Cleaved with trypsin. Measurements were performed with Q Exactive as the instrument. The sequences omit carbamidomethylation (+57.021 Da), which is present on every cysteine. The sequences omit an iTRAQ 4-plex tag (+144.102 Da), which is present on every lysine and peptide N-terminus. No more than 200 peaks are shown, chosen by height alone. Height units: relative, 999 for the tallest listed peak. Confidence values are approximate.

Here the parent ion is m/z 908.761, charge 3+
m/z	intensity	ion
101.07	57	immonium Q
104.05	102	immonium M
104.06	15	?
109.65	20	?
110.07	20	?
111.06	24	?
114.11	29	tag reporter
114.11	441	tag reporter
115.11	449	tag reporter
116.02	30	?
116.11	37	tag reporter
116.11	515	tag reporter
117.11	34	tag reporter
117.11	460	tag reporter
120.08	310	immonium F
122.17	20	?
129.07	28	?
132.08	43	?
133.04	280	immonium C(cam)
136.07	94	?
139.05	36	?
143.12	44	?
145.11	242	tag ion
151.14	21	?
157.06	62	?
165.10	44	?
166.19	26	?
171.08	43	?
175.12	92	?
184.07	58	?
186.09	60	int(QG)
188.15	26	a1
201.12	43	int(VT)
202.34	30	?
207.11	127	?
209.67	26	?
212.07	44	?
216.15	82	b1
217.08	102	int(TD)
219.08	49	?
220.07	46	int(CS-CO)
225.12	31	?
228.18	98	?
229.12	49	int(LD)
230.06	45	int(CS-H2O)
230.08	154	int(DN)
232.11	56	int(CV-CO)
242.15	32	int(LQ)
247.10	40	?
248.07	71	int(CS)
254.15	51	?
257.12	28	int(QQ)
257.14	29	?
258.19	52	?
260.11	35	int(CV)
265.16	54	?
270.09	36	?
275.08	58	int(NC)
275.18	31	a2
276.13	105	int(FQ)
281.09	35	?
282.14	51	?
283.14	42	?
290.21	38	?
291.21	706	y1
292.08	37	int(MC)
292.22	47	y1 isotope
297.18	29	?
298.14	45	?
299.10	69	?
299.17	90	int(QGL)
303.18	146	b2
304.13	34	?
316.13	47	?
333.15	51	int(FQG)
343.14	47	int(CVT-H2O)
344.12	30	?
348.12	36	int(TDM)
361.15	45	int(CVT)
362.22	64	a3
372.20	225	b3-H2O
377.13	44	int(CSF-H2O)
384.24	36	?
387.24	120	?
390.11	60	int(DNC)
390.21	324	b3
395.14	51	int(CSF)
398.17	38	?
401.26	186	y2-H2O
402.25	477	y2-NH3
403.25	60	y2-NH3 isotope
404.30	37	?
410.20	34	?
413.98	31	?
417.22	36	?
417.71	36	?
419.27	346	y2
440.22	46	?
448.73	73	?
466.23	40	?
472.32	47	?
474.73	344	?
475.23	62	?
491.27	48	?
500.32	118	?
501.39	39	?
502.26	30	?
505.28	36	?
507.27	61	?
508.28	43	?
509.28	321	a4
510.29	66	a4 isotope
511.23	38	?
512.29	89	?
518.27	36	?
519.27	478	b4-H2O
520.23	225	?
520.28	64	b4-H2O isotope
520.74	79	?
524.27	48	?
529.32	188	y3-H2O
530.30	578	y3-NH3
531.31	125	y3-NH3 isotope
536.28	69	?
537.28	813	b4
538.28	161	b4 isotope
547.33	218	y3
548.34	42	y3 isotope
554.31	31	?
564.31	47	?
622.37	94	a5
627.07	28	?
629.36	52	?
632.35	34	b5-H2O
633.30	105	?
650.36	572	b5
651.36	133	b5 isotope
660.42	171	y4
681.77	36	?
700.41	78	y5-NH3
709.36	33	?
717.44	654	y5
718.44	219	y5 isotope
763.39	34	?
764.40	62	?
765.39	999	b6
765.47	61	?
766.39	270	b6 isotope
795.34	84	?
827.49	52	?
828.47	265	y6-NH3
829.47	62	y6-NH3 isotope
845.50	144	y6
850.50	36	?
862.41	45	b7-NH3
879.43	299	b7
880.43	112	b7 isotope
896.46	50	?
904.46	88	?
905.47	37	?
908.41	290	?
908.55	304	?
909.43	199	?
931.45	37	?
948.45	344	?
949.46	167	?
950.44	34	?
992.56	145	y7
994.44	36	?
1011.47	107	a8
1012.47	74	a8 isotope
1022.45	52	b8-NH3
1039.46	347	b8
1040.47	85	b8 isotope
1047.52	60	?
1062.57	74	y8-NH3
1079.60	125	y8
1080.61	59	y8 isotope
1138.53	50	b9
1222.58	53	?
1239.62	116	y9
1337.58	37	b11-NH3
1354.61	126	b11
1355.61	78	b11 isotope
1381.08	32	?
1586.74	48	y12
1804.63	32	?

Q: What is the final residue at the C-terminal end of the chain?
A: It is lysine (K).

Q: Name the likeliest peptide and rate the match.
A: ASSFLDNCVTDMCSFQGLQQK
Estimated confidence: 0.99

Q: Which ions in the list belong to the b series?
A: b1, b2, b3, b4, b5, b6, b7, b8, b9 and b11.

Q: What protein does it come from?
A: Zonadhesin (Zan, O88799), residues 1503 to 1523 (other genes whose proteins hold it: 1).

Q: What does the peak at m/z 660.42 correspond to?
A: The m/z 660.42 peak is y4, meaning the last 4 residues (LQQK), charge 1+.

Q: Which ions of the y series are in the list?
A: y1, y2, y3, y4, y5, y6, y7, y8, y9 and y12.